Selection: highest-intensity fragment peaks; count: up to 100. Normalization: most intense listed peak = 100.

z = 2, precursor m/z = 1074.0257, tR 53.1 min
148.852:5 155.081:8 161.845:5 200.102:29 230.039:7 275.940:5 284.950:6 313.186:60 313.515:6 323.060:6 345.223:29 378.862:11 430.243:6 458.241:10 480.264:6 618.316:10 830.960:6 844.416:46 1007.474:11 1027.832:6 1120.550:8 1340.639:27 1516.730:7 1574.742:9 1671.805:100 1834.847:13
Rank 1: QALYPSFGYLYPEGTDGLR (confidence 0.99)
Mods: none
Elemental formula: C100H143N23O30
Calculated mass: 2146.0371 Da
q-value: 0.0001
Source protein: Putative vacuolar ATP synthase subunit d (TGGT1_259010, S7UYG8)
Species: Toxoplasma gondii
Stretches of unproven order: Q1-A2, S6-F7, G8-Y9, P12-E13, G14-D16, G17-R19
Annotated peaks:
200.102: b2
313.186: b3
345.223: y3
458.241: b4-H2O
618.316: y6
844.416: y8
1007.474: y9
1120.550: y10
1340.639: y12
1574.742: y14
1671.805: y15
1834.847: y16

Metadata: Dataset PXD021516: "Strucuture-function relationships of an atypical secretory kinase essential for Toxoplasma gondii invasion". The sample derives from Toxoplasma gondii GT1. Digestion of the proteins employed trypsin. Spectra were acquired on Q Exactive Plus.